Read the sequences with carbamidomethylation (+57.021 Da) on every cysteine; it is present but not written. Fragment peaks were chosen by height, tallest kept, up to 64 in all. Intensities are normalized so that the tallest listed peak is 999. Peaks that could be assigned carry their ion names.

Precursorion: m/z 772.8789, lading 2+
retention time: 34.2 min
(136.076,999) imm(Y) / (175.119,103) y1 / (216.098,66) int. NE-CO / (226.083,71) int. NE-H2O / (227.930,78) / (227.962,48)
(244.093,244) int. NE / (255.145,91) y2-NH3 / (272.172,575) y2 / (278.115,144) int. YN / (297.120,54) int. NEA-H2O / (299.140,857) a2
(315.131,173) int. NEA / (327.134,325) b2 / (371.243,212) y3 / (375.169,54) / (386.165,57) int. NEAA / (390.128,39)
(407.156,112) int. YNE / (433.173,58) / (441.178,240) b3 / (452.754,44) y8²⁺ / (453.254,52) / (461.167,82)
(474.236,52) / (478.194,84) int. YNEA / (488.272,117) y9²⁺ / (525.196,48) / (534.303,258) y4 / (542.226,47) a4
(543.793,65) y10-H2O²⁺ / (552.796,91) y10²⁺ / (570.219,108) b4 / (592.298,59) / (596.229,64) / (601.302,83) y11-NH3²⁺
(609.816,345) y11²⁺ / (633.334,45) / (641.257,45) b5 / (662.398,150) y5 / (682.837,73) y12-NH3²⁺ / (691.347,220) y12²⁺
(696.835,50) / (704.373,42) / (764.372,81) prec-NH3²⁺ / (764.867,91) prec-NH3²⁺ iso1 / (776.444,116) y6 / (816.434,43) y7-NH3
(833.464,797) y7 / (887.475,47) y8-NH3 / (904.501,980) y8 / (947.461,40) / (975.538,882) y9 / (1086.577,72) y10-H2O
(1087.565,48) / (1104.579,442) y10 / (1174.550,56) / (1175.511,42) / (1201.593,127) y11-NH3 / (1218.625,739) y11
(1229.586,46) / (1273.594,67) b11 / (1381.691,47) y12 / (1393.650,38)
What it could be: {"YYNEAAGNKYVPR": "secure"}
Elemental formula: C70H101N19O21
Error: +0.8 ppm
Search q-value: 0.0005
Observed mass: 1543.743 Da
Peptide ends: one end was not made by the enzyme

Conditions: Species listed for the study: Mus musculus and Heterocephalus glaber. Sample details: extract: in-gel tryptic digest. Protease used: trypsin. Mass spectrometer Orbitrap Exploris 480, fragmentation HCD.